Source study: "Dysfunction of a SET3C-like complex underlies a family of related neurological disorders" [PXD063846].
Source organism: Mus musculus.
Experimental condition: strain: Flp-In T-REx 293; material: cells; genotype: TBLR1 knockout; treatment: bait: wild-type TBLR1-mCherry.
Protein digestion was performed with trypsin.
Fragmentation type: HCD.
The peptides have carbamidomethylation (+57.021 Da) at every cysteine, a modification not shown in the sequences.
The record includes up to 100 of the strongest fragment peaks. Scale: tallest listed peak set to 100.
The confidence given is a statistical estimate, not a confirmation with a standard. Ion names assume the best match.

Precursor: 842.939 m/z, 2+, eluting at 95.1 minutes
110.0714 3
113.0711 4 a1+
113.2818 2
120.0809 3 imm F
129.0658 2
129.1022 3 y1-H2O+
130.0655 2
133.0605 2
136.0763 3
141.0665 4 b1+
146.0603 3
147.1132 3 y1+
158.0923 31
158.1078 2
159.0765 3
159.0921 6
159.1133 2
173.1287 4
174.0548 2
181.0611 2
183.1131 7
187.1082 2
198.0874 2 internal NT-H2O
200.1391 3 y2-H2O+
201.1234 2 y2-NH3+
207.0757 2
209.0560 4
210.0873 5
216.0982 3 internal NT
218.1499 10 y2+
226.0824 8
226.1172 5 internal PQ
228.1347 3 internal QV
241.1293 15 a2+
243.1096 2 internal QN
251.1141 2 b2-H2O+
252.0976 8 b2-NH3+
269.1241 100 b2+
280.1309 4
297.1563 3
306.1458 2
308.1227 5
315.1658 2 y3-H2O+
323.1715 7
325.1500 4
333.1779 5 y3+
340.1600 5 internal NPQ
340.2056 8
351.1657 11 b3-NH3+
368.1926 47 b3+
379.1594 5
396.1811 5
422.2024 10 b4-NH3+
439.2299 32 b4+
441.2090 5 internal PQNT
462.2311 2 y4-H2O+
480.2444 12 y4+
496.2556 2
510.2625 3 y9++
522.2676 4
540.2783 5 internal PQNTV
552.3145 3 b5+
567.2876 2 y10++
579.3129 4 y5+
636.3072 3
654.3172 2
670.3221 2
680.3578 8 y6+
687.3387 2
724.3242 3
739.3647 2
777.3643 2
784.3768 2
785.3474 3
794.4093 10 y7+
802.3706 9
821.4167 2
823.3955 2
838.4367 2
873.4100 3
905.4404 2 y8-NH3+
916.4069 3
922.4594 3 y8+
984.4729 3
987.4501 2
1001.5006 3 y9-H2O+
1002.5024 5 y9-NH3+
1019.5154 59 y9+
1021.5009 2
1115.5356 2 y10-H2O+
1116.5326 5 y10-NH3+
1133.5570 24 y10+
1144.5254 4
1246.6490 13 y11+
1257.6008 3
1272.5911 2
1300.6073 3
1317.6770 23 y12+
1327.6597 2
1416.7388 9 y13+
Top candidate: [+26.0157]-NQVALNPQNTVFDAK (confidence 0.85)
PTMs: an acetaldehyde adduct on the N-terminus
Calculated monoisotopic mass: 1683.8580 Da
Matched intensity: 70%
Backbone bonds with an ion: 14 of 14